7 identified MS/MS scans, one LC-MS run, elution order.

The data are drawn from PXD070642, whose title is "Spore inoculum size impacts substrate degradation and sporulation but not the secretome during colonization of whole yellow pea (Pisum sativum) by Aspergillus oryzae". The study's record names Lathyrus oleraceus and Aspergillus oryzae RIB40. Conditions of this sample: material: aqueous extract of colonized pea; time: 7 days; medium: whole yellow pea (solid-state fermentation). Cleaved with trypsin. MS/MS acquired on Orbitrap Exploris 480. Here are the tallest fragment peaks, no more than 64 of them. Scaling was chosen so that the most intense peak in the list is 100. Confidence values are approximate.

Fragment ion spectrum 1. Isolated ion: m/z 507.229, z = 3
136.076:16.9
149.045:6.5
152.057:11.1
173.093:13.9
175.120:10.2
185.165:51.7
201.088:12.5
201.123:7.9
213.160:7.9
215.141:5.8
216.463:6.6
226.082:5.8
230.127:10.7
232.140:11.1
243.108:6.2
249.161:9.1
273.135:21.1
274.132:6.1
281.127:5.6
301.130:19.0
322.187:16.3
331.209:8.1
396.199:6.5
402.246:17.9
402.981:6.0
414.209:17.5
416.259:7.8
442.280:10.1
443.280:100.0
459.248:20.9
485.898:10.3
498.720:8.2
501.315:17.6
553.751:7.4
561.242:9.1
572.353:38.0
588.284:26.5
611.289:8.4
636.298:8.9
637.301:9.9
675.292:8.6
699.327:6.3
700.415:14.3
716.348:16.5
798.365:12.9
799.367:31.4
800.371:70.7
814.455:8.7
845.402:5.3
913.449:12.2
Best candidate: HYIM[+15.9949]NEQEHFR [99%]
Elemental formula: C66H94N20O20S
Explained intensity: 29%
Backbone bonds with an ion: 9 of 10
Organism: Aspergillus oryzae
What each peak is:
136.076:16.9 <imm. Y>
149.045:6.5 <none>
152.057:11.1 <none>
173.093:13.9 <none>
175.120:10.2 <y1+>
185.165:51.7 <none>
201.088:12.5 <none>
201.123:7.9 <none>
213.160:7.9 <none>
215.141:5.8 <none>
216.463:6.6 <none>
226.082:5.8 <none>
230.127:10.7 <y3++>
232.140:11.1 <none>
243.108:6.2 <none>
249.161:9.1 <none>
273.135:21.1 <a2+>
274.132:6.1 <none>
281.127:5.6 <b4++>
301.130:19.0 <b2+>
322.187:16.3 <y2+>
331.209:8.1 <none>
396.199:6.5 <b3-H2O+>
402.246:17.9 <none>
402.981:6.0 <none>
414.209:17.5 <b3+>
416.259:7.8 <none>
442.280:10.1 <none>
443.280:100.0 <none>
459.248:20.9 <y3+>
485.898:10.3 <p-CH4SO+++>
498.720:8.2 <none>
501.315:17.6 <none>
553.751:7.4 <none>
561.242:9.1 <b4+>
572.353:38.0 <none>
588.284:26.5 <y4+>
611.289:8.4 <none>
636.298:8.9 <none>
637.301:9.9 <none>
675.292:8.6 <b5+>
699.327:6.3 <y5-NH3+>
700.415:14.3 <none>
716.348:16.5 <y5+>
798.365:12.9 <none>
799.367:31.4 <none>
800.371:70.7 <none>
814.455:8.7 <none>
845.402:5.3 <y6+>
913.449:12.2 <none>
Another precursor seems to contribute: AENQAVAVGR, charge 2, m/z 507.77; its peaks: 201.088 b2+, 232.140 y2+, 331.209 y3+, 402.246 y4+, 501.315 y5+, 572.353 y6+, 700.415 y7+, 814.455 y8+

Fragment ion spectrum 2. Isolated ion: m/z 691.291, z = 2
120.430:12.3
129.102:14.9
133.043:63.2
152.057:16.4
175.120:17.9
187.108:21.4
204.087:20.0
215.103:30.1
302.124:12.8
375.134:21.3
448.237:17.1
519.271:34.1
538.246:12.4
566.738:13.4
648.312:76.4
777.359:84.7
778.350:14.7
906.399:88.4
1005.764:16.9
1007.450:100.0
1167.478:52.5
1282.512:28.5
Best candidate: VDC[+57.0215]TEEEALC[+57.0215]R [99%]
Elemental formula: C53H88N16O23S2
Explained intensity: 83%
Backbone bonds with an ion: 9 of 10
Organism: Aspergillus oryzae
What each peak is:
120.430:12.3 <none>
129.102:14.9 <none>
133.043:63.2 <imm. C(cam)>
152.057:16.4 <none>
175.120:17.9 <y1+>
187.108:21.4 <a2+>
204.087:20.0 <none>
215.103:30.1 <b2+>
302.124:12.8 <none>
375.134:21.3 <b3+>
448.237:17.1 <y3+>
519.271:34.1 <y4+>
538.246:12.4 <none>
566.738:13.4 <none>
648.312:76.4 <y5+>
777.359:84.7 <y6+>
778.350:14.7 <none>
906.399:88.4 <y7+>
1005.764:16.9 <none>
1007.450:100.0 <y8+>
1167.478:52.5 <y9+>
1282.512:28.5 <y10+>

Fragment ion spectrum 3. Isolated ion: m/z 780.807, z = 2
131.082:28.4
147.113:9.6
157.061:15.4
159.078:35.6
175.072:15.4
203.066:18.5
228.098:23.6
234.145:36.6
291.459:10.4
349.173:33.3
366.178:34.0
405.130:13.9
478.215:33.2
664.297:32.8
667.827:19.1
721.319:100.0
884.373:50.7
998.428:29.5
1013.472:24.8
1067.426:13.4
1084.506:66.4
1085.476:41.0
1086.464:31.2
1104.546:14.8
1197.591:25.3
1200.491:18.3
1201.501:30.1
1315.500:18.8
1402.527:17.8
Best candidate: ASSDDSNYGWEDSK [99%]
Elemental formula: C64H89N17O29
Explained intensity: 61%
Backbone bonds with an ion: 11 of 13
Organism: Aspergillus oryzae
What each peak is:
131.082:28.4 <a2+>
147.113:9.6 <y1+>
157.061:15.4 <internal-SS-H2O>
159.078:35.6 <b2+>
175.072:15.4 <internal-SS>
203.066:18.5 <internal-SD>
228.098:23.6 <b3-H2O+>
234.145:36.6 <y2+>
291.459:10.4 <none>
349.173:33.3 <y3+>
366.178:34.0 <none>
405.130:13.9 <none>
478.215:33.2 <y4+>
664.297:32.8 <y5+>
667.827:19.1 <none>
721.319:100.0 <y6+>
884.373:50.7 <y7+>
998.428:29.5 <y8+>
1013.472:24.8 <none>
1067.426:13.4 <none>
1084.506:66.4 <none>
1085.476:41.0 <none>
1086.464:31.2 <none>
1104.546:14.8 <none>
1197.591:25.3 <none>
1200.491:18.3 <y10+>
1201.501:30.1 <none>
1315.500:18.8 <y11+>
1402.527:17.8 <y12+>

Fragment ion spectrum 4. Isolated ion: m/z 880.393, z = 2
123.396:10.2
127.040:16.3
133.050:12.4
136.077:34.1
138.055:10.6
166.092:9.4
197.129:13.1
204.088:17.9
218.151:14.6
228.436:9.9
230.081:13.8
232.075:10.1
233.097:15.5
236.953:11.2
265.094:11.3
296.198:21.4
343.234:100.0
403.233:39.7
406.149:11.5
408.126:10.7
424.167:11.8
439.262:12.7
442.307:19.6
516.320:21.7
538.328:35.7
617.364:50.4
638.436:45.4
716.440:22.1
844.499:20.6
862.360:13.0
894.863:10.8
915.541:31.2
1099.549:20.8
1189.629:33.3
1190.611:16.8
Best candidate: EMYM[+15.9949]NC[+57.0215]AQVTIGGAAK [90%]
Elemental formula: C72H118N20O25S3
Explained intensity: 40%
Backbone bonds with an ion: 9 of 15
Organism: Aspergillus oryzae
What each peak is:
123.396:10.2 <none>
127.040:16.3 <none>
133.050:12.4 <none>
136.077:34.1 <imm. Y>
138.055:10.6 <none>
166.092:9.4 <none>
197.129:13.1 <none>
204.088:17.9 <none>
218.151:14.6 <y2+>
228.436:9.9 <none>
230.081:13.8 <none>
232.075:10.1 <none>
233.097:15.5 <a2+>
236.953:11.2 <none>
265.094:11.3 <none>
296.198:21.4 <none>
343.234:100.0 <none>
403.233:39.7 <y5+>
406.149:11.5 <b3-H2O+>
408.126:10.7 <none>
424.167:11.8 <b3+>
439.262:12.7 <none>
442.307:19.6 <none>
516.320:21.7 <y6+>
538.328:35.7 <none>
617.364:50.4 <y7+>
638.436:45.4 <none>
716.440:22.1 <y8+>
844.499:20.6 <y9+>
862.360:13.0 <none>
894.863:10.8 <none>
915.541:31.2 <y10+>
1099.549:20.8 <none>
1189.629:33.3 <y12+>
1190.611:16.8 <none>

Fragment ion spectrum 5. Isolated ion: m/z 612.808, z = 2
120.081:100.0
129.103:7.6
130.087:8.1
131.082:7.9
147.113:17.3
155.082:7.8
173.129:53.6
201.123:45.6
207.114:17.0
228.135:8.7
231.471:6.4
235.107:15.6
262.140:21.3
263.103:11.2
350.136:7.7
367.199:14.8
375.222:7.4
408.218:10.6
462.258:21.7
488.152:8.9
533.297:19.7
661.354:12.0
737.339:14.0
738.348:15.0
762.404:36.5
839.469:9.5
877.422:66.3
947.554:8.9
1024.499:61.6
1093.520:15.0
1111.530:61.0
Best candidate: LSFDTQASIDK [99%]
Elemental formula: C53H85N13O20
Explained intensity: 84%
Backbone bonds with an ion: 10 of 10
Organism: Aspergillus oryzae
What each peak is:
120.081:100.0 <imm. F>
129.103:7.6 <y1-H2O+>
130.087:8.1 <y1-NH3+>
131.082:7.9 <none>
147.113:17.3 <y1+>
155.082:7.8 <none>
173.129:53.6 <a2+>
201.123:45.6 <b2+>
207.114:17.0 <internal-SF-CO>
228.135:8.7 <none>
231.471:6.4 <none>
235.107:15.6 <internal-SF>
262.140:21.3 <y2+>
263.103:11.2 <internal-FD>
350.136:7.7 <internal-SFD>
367.199:14.8 <none>
375.222:7.4 <y3+>
408.218:10.6 <none>
462.258:21.7 <y4+>
488.152:8.9 <none>
533.297:19.7 <y5+>
661.354:12.0 <y6+>
737.339:14.0 <none>
738.348:15.0 <none>
762.404:36.5 <y7+>
839.469:9.5 <none>
877.422:66.3 <y8+>
947.554:8.9 <none>
1024.499:61.6 <y9+>
1093.520:15.0 <y10-H2O+>
1111.530:61.0 <y10+>

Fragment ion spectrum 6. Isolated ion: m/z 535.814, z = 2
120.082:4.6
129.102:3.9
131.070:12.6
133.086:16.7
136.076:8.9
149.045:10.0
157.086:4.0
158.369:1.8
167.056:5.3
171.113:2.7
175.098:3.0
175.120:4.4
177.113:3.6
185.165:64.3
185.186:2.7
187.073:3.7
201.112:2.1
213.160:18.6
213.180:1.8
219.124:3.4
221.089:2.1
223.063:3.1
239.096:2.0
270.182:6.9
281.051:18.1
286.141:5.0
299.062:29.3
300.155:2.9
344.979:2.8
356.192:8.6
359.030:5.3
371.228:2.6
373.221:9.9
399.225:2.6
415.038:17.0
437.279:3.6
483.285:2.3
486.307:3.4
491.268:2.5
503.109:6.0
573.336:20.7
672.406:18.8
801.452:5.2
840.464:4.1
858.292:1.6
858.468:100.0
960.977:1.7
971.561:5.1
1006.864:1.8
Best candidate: VIGEVSLPTR [99%]
Elemental formula: C47H83N13O15
Explained intensity: 61%
Backbone bonds with an ion: 8 of 9
Organism: Aspergillus oryzae
What each peak is:
120.082:4.6 <none>
129.102:3.9 <none>
131.070:12.6 <none>
133.086:16.7 <none>
136.076:8.9 <none>
149.045:10.0 <none>
157.086:4.0 <none>
158.369:1.8 <none>
167.056:5.3 <none>
171.113:2.7 <internal-IG>
175.098:3.0 <none>
175.120:4.4 <y1+>
177.113:3.6 <none>
185.165:64.3 <a2+>
185.186:2.7 <none>
187.073:3.7 <internal-GE>
201.112:2.1 <none>
213.160:18.6 <b2+>
213.180:1.8 <none>
219.124:3.4 <none>
221.089:2.1 <none>
223.063:3.1 <none>
239.096:2.0 <none>
270.182:6.9 <b3+>
281.051:18.1 <none>
286.141:5.0 <internal-GEV>
299.062:29.3 <none>
300.155:2.9 <internal-IGE>
344.979:2.8 <none>
356.192:8.6 <y3-NH3+>
359.030:5.3 <none>
371.228:2.6 <a4+>
373.221:9.9 <y3+>
399.225:2.6 <b4+>
415.038:17.0 <none>
437.279:3.6 <none>
483.285:2.3 <none>
486.307:3.4 <y4+>
491.268:2.5 <none>
503.109:6.0 <none>
573.336:20.7 <y5+>
672.406:18.8 <y6+>
801.452:5.2 <y7+>
840.464:4.1 <y8-H2O+>
858.292:1.6 <none>
858.468:100.0 <y8+>
960.977:1.7 <none>
971.561:5.1 <y9+>
1006.864:1.8 <none>

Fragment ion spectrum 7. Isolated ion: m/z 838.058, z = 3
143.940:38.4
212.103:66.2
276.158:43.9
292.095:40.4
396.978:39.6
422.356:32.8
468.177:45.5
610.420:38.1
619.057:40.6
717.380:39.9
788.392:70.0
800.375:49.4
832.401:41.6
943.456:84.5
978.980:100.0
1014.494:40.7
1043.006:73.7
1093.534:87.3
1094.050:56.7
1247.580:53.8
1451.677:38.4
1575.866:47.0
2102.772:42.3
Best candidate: NPDTGAAFYVTQHEYTPSGTVEK [90%]
Elemental formula: C111H162N28O39
Explained intensity: 62%
Backbone bonds with an ion: 10 of 22
Organism: Aspergillus oryzae
What each peak is:
143.940:38.4 <none>
212.103:66.2 <b2+>
276.158:43.9 <y2+>
292.095:40.4 <none>
396.978:39.6 <none>
422.356:32.8 <none>
468.177:45.5 <b5-NH3+>
610.420:38.1 <none>
619.057:40.6 <none>
717.380:39.9 <y7+>
788.392:70.0 <y14++>
800.375:49.4 <none>
832.401:41.6 <p-NH3+++>
943.456:84.5 <y16++>
978.980:100.0 <y17++>
1014.494:40.7 <y18++>
1043.006:73.7 <y19++>
1093.534:87.3 <y20++>
1094.050:56.7 <none>
1247.580:53.8 <y11+>
1451.677:38.4 <none>
1575.866:47.0 <none>
2102.772:42.3 <none>